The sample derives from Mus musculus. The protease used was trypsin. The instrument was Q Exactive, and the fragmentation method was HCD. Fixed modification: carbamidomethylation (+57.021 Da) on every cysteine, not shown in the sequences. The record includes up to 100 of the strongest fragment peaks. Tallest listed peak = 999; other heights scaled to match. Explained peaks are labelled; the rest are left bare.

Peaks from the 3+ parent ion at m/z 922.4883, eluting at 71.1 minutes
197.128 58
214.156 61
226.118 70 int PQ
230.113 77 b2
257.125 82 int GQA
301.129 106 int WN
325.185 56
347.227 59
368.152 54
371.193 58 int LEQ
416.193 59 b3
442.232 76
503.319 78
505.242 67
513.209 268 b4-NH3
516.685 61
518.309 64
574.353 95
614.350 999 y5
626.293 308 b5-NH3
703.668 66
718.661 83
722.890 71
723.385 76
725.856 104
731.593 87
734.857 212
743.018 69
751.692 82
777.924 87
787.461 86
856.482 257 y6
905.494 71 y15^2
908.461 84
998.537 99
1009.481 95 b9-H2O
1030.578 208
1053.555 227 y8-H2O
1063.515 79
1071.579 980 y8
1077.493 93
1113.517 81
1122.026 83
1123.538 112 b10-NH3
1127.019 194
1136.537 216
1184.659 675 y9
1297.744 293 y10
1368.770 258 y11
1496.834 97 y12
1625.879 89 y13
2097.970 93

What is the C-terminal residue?
Lysine, symbol K.

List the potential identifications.
1. QTWNLQGQALEQAIISQK[GG]PQLEK, 0.99